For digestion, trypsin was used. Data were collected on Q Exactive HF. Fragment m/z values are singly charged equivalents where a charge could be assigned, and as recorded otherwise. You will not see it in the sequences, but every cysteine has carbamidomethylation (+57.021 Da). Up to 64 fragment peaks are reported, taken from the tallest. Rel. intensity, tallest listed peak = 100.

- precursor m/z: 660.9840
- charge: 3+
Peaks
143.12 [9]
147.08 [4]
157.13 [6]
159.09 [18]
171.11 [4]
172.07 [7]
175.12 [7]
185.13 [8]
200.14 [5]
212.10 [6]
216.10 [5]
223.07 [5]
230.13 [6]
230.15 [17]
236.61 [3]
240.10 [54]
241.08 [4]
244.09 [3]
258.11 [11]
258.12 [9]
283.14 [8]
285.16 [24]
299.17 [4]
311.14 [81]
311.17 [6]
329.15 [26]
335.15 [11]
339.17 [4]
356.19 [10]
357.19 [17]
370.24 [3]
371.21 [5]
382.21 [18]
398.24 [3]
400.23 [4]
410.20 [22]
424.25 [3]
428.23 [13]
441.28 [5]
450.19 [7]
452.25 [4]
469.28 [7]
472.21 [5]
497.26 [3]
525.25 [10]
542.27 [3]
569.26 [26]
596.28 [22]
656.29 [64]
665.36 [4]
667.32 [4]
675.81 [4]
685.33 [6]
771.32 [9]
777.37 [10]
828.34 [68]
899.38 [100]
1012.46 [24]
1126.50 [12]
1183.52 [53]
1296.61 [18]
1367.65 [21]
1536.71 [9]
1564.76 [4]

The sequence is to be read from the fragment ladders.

The neutral mass of the precursor (m/z 660.9840, 3+) is 1979.930 Da.

Start at 19.018 (water plus a proton) and follow the y series from the C-terminus:
y1 175.12: +156.10 = R
y2 335.15: +160.03 = C(+57.02)
y3 472.21: +137.06 = H
y4 569.26: +97.05 = P
y5 656.29: +87.03 = S
y6 771.32: +115.03 = D
y7 828.34: +57.02 = G
y8 899.38: +71.04 = A
y9 1012.46: +113.08 = L/I
y10 1126.50: +114.04 = N
y11 1183.52: +57.02 = G
y12 1296.61: +113.09 = L/I
y13 1367.65: +71.04 = A
Remaining mass between the last y ion and MH+: 613.29 = unidentified residues

Beginning at a proton (1.007), read the b ions from the N-terminus:
b2 258.11: +257.10 = tentatively A + W, or C(+57.02) + P, or E + Q, order unknown
b3 329.15: +71.04 = A
b? 685.33: +356.18 = unidentified residues

Given the precursor mass, the b ion at 329.15 and the y ion at 1367.65 break bonds that are 285.14 apart: tentatively E + R, or V + W, order unknown

From these steps alone: [257.10 Da]A[285.14 Da]ALGNLAGDSPHCR. Leu and Ile weigh the same, so both are written L.

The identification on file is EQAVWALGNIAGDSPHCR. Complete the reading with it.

EQ accounts for the 257.10 gap (calc. 257.101).
VW accounts for the 285.14 gap (calc. 285.148).
The whole peptide comes to 1979.927 Da, against 1979.930 measured.

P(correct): 0.99
Assigned peaks:
int. AV-CO 143.12
int. AL-CO 157.13
Imm-W 159.09
int. AV 171.11
int. GN 172.07
y_1+ 175.12
int. AL 185.13
int. WA-CO 230.13
y_3++ 236.61
b_2-H2O+ 240.10
b_2-NH3+ 241.08
int. AGD 244.09
b_2+ 258.11
int. WA 258.12
int. LGN 285.16
int. QAV 299.17
b_3-H2O+ 311.14
b_3+ 329.15
y_2+ 335.15
int. ALGN 356.19
int. AVW 357.19
int. WAL 371.21
int. LGNI 398.24
b_4-H2O+ 410.20
int. AVWA 428.23
y_8++ 450.19
y_3+ 472.21
y_4+ 569.26
b_5-H2O+ 596.28
y_5+ 656.29
b_6-H2O+ 667.32
y_13-NH3++ 675.81
b_6+ 685.33
y_6+ 771.32
y_14++ 777.37
y_7+ 828.34
y_8+ 899.38
y_9+ 1012.46
y_10+ 1126.50
y_11+ 1183.52
y_12+ 1296.61
y_13+ 1367.65
y_14-NH3+ 1536.71